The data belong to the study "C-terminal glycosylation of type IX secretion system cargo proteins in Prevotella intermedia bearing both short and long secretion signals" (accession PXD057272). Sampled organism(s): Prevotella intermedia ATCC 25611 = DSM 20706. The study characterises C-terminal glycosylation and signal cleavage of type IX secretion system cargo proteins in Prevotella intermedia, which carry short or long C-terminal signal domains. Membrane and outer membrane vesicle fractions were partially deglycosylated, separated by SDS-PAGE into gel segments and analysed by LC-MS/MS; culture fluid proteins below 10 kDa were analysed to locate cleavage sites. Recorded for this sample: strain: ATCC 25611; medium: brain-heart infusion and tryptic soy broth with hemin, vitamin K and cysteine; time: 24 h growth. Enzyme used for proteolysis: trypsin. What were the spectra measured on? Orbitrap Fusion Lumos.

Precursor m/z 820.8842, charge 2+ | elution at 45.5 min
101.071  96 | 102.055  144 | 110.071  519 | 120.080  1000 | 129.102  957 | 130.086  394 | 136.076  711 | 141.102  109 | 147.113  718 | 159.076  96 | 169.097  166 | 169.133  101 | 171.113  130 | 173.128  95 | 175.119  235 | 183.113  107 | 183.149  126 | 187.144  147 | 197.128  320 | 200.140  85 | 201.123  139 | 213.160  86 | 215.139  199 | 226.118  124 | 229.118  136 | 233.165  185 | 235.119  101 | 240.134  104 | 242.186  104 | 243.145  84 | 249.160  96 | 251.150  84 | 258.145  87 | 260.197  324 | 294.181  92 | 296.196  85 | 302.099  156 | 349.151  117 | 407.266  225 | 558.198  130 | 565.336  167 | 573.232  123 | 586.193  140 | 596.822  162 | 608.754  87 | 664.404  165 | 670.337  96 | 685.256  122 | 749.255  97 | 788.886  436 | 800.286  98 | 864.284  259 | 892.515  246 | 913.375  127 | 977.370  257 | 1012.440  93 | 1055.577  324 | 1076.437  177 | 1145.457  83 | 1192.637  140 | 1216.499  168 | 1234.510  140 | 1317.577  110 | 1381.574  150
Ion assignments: 147.113 -> y1, 260.197 -> y2, 407.266 -> y3, 565.336 -> y5, 664.404 -> y6, 892.515 -> y8, 1055.577 -> y9, 1192.637 -> y10, 596.822 -> y10(2+), 670.337 -> y11(2+), 302.099 -> b3, 586.193 -> b5, 749.255 -> b6, 864.284 -> b7, 977.370 -> b8, 1076.437 -> b9, 1234.510 -> b11, 1381.574 -> b12, 129.102 -> y1-H2O, 130.086 -> y1-NH3, 242.186 -> y2-H2O, 685.256 -> b6-CH4SO, 800.286 -> b7-CH4SO, 913.375 -> b8-CH4SO, 1012.440 -> b9-CH4SO, 1145.457 -> b10-H2O, 573.232 -> b10-H2O(2+), 1216.499 -> b11-H2O, 608.754 -> b11-H2O(2+), 1317.577 -> b12-CH4SO, 558.198 -> a5, 788.886 -> precursor-CH4SO(2+), 159.076 -> internal SA, 201.123 -> internal DI-CO, 213.160 -> internal IV, 229.118 -> internal DI, 240.134 -> internal VSA-H2O, 258.145 -> internal VSA, 102.055 -> E immonium, 110.071 -> H immonium, 120.080 -> F immonium, 136.076 -> Y immonium
Call: DGEM(ox)HYDIVSAFIK 0.99
Modified residues: oxidation on M4 | Chemical formula: C73H109N17O24S | Theoretical neutral mass: 1639.7552 Da | Precursor mass error: -0.8 ppm | Matched intensity: 78% | Order not shown by the fragments: D1-E3, S10-A11